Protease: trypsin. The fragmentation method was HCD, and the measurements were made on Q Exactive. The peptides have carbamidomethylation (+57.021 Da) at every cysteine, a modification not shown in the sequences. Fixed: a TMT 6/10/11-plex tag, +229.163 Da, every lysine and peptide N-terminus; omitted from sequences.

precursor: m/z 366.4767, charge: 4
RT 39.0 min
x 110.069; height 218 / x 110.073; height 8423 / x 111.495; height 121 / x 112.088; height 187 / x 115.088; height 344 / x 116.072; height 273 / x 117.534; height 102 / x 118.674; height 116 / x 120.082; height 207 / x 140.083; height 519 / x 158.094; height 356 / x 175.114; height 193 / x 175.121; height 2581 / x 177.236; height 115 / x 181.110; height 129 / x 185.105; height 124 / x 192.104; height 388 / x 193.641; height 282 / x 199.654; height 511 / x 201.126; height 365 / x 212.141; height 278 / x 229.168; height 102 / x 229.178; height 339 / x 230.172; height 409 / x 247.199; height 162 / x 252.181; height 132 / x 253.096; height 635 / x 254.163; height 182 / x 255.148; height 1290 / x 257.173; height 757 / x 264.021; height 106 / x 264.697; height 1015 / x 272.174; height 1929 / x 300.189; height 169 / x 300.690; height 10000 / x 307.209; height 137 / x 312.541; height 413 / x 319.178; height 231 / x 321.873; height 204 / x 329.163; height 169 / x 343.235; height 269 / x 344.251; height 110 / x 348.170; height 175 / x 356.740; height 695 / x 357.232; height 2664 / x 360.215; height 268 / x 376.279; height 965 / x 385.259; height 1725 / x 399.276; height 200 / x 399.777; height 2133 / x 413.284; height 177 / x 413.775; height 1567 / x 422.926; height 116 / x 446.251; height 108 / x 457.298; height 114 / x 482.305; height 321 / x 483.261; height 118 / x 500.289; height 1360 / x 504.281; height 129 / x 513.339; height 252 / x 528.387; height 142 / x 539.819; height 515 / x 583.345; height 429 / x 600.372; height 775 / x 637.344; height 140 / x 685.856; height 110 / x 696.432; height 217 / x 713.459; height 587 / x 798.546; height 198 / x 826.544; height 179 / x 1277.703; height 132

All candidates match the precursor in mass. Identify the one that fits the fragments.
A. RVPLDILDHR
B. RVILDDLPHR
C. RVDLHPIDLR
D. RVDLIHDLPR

The peptide is RVDLIHDLPR (D).

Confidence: confident
Annotated peaks:
300.690 b3^2
110.073 immonium H
357.232 b4^2
175.121 y1
272.174 y2
385.259 y3
413.775 b5^2
500.289 y4
255.148 y2-NH3
600.372 b3
253.096 int. HD
713.459 b4
539.819 b7^2
583.345 b3-NH3
230.172 tag ion
158.094 y1-NH3
482.305 b6^2
193.641 b1^2
360.215 b7^3
319.178 y5^2
696.432 b4-NH3
321.873 b6^3
798.546 a5
112.088 immonium R-NH3
254.163 y2-H2O
826.544 b5
637.344 y5
483.261 y4-NH3